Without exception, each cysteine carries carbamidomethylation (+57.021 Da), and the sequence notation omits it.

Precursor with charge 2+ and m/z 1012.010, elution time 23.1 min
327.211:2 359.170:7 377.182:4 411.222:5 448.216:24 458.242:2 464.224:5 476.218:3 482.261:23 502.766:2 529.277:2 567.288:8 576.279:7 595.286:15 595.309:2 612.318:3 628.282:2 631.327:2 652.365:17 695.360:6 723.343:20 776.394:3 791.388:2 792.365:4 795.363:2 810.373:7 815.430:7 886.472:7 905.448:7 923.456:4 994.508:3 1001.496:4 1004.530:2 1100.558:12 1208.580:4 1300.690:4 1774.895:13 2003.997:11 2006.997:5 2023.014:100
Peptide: FTQAFQSIVDAYGIATYK
Probability: 0.99
Formula: C95H139N21O28 | Bond coverage: 13 of 17 | Protein match: V-type proton ATPase subunit a, Golgi isoform (STV1, P37296) | Observed mass: 2022.005 Da | Order taken from the database: F1-T2, G13-I14, T16-K18
Explained peaks: [(359.170, "b3-18"), (377.182, "b3"), (411.222, "y3"), (448.216, "b4"), (482.261, "y4"), (567.288, "a5"), (595.286, "b5"), (652.365, "y6"), (723.343, "b6"), (792.365, "b7-18"), (810.373, "b7"), (815.430, "y7"), (886.472, "y8"), (905.448, "b8-18"), (923.456, "b8"), (1001.496, "y9"), (1004.530, "b9-18"), (1100.558, "y10"), (1208.580, "b11"), (1300.690, "y12"), (1774.895, "y16"), (2023.014, "precursor")]

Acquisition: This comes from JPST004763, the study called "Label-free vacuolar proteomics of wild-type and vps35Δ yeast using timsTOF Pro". Species: Saccharomyces cerevisiae. Sample details: strain: BY4741; material: isolated vacuoles; genotype: vps35 deletion; time: stationary phase. Digestion: trypsin. Source instrument: timsTOF Pro.